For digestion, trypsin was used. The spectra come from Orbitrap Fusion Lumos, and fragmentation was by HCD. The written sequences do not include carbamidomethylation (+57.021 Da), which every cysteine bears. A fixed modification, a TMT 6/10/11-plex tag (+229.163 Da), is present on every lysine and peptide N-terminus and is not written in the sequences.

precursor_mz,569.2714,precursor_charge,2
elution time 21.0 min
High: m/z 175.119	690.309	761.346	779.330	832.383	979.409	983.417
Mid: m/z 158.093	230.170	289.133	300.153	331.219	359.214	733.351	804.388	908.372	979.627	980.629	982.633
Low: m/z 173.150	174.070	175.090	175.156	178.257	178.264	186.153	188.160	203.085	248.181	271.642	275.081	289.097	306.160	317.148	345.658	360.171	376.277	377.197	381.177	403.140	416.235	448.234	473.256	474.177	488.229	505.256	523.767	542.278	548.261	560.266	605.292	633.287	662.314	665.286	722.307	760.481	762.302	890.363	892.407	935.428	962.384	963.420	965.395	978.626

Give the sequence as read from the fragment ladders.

Neutral precursor mass: 1136.528 Da, from m/z 569.2714 at charge 2+.

Stepping through the y ions from the C-terminus, beginning from water plus a proton (19.018):
y1 175.119: +156.101 = R
y2 306.160: +131.041 = M
y3 377.197: +71.037 = A
y4 448.234: +71.037 = A
y5 505.256: +57.022 = G
y6 665.286: +160.030 = C(+57.02)
y7 722.307: +57.021 = G
y8 779.330: +57.023 = G
Gap between the last y ion and the whole peptide (MH+): 358.21 = E with the terminal +229.16

In the b series, reading runs from the N-terminus and begins at a proton (1.007):
b1 359.214: +358.207 = E with the terminal +229.16
b2 416.235: +57.021 = G
b3 473.256: +57.021 = G
b4 633.287: +160.031 = C(+57.02)
b5 690.309: +57.022 = G
b6 761.346: +71.037 = A
b7 832.383: +71.037 = A
b8 963.420: +131.037 = M
From the last b ion to the whole peptide (MH+ - H2O): 156.10 = R

matched_peptide = EGGCGAAMR; calculated_mass = 1136.527 Da.

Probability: 99%
Peaks accounted for:
158.093: y1-NH3
175.090: AM-CO internal
175.119: y1
203.085: AM internal
230.170: cleaved tag
275.081: GGC internal
289.097: CGA internal
289.133: y2-NH3
306.160: y2
331.219: a1
359.214: b1
360.171: y3-NH3
377.197: y3
416.235: b2
448.234: y4
473.256: b3
488.229: y5-NH3
505.256: y5
560.266: precursor-H2O++
605.292: a4
633.287: b4
662.314: a5
665.286: y6
690.309: b5
722.307: y7
733.351: a6
761.346: b6
762.302: y8-NH3
779.330: y8
804.388: a7
832.383: b7
935.428: a8
963.420: b8